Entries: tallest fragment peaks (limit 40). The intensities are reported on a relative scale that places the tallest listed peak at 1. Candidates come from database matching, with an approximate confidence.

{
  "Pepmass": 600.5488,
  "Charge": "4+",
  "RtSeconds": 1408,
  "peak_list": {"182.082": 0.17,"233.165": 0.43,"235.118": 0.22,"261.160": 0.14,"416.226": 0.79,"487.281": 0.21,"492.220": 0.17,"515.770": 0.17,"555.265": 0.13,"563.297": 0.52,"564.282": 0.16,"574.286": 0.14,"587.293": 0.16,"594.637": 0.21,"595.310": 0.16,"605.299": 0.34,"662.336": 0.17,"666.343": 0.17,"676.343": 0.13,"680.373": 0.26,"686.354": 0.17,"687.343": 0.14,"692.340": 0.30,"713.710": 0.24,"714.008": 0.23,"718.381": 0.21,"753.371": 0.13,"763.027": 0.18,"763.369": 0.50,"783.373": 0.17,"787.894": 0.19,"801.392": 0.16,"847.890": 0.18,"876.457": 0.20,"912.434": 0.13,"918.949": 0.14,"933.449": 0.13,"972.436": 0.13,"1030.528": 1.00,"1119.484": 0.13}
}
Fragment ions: {"y4": 416.23, "y5 +F": 563.30, "y6 +E": 692.34, "y7 +A": 763.37, "y8 +I": 876.46, "y10 +PG": 1030.53, "y10²⁺": 515.77, "y15²⁺": 783.37, "y16²⁺ +E": 847.89, "b2 +IF": 261.16, "b17²⁺": 918.95, "y13-H2O²⁺": 687.34, "b14-H2O²⁺": 753.37, "a2": 233.17, "internal-HP": 235.12}
Candidate: IFTNTKESSSHHPGIAEFPSRG
Match probability: 0.90
PTMs: none
Formula: C105H159N31O34
Monoisotopic mass: 2398.1666 Da
Error: -0.2 ppm
Cleavages seen: 9 of 21
From protein: Fibrinogen alpha chain (FGA, P02671)
Residues: 553-574

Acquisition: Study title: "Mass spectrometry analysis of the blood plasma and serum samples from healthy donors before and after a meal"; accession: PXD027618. The sample analysed here came from Homo sapiens. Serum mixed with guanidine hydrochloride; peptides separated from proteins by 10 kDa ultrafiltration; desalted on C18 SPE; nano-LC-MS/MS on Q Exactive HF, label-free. Conditions of this sample: material: blood serum; clinical group: healthy; extract: endogenous peptides (below 10 kDa ultrafiltrate, C18 desalted). The workflow contained no protease digestion step. Run on Q Exactive HF.